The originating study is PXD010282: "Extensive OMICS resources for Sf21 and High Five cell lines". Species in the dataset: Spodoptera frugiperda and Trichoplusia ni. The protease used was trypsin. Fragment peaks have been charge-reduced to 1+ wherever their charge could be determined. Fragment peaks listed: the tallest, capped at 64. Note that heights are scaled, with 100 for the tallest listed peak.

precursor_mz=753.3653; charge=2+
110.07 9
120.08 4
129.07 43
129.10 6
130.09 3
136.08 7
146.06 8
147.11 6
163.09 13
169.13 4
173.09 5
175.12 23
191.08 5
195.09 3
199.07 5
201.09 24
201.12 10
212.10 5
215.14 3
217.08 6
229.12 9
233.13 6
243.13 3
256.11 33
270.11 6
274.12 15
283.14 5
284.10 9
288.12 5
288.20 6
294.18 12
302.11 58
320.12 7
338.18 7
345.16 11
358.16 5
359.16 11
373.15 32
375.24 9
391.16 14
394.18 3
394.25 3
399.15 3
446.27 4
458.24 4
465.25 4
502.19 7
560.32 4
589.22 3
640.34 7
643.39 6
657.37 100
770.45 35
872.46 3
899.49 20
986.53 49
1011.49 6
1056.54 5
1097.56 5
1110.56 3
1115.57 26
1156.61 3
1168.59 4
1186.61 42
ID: EW(+3.99)AESELPNASIR
Confidence: 90%
Theoretical neutral mass: 1504.7158 Da
Mass error: +0.2 ppm
Intensity explained: 66%
Fragment ions: 173.09 int. AE-CO; 175.12 y1; 199.07 int. ES-H2O; 201.09 int. AE; 201.12 int. SI; 212.10 int. PN; 215.14 int. EL-CO; 217.08 int. ES; 243.13 int. EL; 270.11 int. AES-H2O; 283.14 int. PNA; 288.12 int. AES; 288.20 y2; 302.11 b2-H2O; 320.12 b2; 373.15 b3-H2O; 375.24 y3; 391.16 b3; 446.27 y4; 502.19 b4-H2O; 560.32 y5; 589.22 b5-H2O; 640.34 y6-NH3; 657.37 y6; 770.45 y7; 899.49 y8; 986.53 y9; 1097.56 y10-H2O; 1115.57 y10; 1168.59 y11-H2O; 1186.61 y11